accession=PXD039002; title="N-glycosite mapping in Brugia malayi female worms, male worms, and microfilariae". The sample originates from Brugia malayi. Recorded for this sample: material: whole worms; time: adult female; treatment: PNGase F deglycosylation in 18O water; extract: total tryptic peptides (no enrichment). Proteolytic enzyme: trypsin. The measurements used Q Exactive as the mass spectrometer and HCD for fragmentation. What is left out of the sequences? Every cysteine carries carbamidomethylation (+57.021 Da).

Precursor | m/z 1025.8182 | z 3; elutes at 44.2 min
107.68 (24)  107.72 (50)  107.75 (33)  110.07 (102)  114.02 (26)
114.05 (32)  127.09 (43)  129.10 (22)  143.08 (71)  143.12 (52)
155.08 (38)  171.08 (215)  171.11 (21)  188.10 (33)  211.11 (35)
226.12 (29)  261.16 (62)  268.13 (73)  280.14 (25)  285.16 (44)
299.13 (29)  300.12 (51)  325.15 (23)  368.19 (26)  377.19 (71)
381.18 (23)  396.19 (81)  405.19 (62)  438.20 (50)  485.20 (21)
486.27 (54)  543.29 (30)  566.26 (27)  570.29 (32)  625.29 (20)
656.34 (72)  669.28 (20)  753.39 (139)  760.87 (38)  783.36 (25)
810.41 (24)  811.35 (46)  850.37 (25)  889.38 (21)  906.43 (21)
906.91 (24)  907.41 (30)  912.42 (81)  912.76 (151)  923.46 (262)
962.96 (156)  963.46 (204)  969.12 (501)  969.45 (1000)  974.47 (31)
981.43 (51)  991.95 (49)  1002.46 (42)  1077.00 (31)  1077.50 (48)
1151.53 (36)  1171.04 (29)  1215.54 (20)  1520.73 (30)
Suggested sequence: GLP[+15.9949]GPP[+15.9949]GQSGEAAPP[+15.9949]GHP[+15.9949]GEQGIP[+15.9949]GPP[+15.9949]GPQGGK (very low)
Annotated peaks: 110.07 -> Imm-H | 129.10 -> y(1)-H2O | 143.12 -> a(2) | 171.11 -> b(2) | 261.16 -> y(3) | 268.13 -> P[+15.9949]GP internal | 299.13 -> P[+15.9949]GQ internal | 300.12 -> P[+15.9949]GE internal | 325.15 -> GPP[+15.9949]G internal | 377.19 -> y(8) 2+ | 381.18 -> P[+15.9949]GPP[+15.9949] internal | 396.19 -> PP[+15.9949]GQ internal | 405.19 -> PP[+15.9949]GH internal | 438.20 -> P[+15.9949]GPP[+15.9949]G internal | 485.20 -> P[+15.9949]GEQG internal | 486.27 -> y(5) | 543.29 -> y(6) | 566.26 -> P[+15.9949]GPP[+15.9949]GQ internal | 656.34 -> y(7) | 753.39 -> y(8) | 760.87 -> y(16) 2+ | 810.41 -> y(9) | 906.43 -> y(10)-NH3 | 923.46 -> y(10) | 962.96 -> y(20) 2+ | 963.46 -> y(20) 2+ 13C | 969.12 -> y(31) 3+ | 969.45 -> y(31) 3+ 13C | 991.95 -> b(21) 2+ | 1077.00 -> b(23) 2+ | 1077.50 -> b(23) 2+ 13C | 1151.53 -> b(13) | 1520.73 -> y(16)